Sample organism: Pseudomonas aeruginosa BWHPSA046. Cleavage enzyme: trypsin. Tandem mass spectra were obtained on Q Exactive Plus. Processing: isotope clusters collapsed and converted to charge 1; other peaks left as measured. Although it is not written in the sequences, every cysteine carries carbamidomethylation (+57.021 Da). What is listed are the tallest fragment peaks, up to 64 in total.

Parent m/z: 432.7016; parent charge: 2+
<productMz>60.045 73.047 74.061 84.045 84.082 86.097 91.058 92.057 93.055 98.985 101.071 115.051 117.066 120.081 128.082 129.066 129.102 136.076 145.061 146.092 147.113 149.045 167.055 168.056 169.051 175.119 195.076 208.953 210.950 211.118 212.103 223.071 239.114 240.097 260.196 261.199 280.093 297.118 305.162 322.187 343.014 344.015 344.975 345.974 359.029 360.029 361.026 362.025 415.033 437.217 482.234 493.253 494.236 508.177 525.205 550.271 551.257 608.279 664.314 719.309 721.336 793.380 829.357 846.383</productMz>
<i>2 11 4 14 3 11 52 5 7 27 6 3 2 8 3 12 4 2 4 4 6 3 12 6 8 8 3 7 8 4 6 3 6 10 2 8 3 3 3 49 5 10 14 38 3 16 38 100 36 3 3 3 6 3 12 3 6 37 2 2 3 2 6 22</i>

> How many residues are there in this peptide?
It has 8 residues.

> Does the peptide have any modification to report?
Nope.

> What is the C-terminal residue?
Arginine, symbol R.

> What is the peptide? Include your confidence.
QQGGGDFR
Reliability: firm, 99%
Next best: n/a

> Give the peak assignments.
175.119 is y1, 322.187 is y2, 437.217 is y3, 494.236 is y4, 551.257 is y5, 608.279 is y6, 305.162 is y2-NH3, 719.309 is y7-NH3, 239.114 is b2-H2O, 240.097 is b2-NH3, 297.118 is b3-NH3, 525.205 is b6-H2O, 101.071 is a1, 84.045 is Imm-Q-NH3, 120.081 is Imm-F